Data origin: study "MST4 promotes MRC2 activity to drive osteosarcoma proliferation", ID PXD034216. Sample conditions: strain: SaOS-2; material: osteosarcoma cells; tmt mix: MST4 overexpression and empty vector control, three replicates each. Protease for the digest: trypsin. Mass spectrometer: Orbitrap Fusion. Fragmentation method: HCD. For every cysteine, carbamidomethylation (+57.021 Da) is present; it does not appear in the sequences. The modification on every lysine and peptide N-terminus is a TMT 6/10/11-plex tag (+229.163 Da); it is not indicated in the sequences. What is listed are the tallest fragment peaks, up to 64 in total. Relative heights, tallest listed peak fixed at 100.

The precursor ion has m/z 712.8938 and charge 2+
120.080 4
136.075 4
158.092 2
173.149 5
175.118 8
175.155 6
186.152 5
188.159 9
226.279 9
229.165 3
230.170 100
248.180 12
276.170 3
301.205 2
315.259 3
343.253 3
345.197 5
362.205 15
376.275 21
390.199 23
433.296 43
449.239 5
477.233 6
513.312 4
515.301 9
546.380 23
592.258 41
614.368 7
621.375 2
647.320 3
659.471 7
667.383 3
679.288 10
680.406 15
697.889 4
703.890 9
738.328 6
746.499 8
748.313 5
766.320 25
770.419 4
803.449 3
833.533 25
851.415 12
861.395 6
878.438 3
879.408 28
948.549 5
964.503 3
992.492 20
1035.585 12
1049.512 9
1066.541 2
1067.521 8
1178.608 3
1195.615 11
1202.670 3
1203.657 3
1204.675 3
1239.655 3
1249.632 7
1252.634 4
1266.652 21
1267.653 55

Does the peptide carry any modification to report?
Nope.

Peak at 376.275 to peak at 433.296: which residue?
The interval measures 57.021 and matches glycine (G), residue mass 57.021.

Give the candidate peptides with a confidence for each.
CSDSSLLGK
Confidence in the match: 99%

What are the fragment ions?
230.170: cleaved tag, 362.205: a1, 376.275: y1, 390.199: b1, 433.296: y2, 449.239: a2, 477.233: b2, 546.380: y3, 592.258: b3, 659.471: y4, 679.288: b4, 703.890: p-H2O^2, 738.328: a5, 746.499: y5, 748.313: b5-H2O, 766.320: b5, 833.533: y6, 851.415: a6, 861.395: b6-H2O, 879.408: b6, 948.549: y7, 992.492: b7, 1035.585: y8, 1049.512: b8

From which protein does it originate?
Protein Mis18-alpha (MIS18A, Q9NYP9), residues 25 to 33.

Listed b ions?
b1, b2, b3, b4, b5, b6, b7 and b8.

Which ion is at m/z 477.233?
It is b2 at m/z 477.233: the first 2 residues (CS), charge 1+.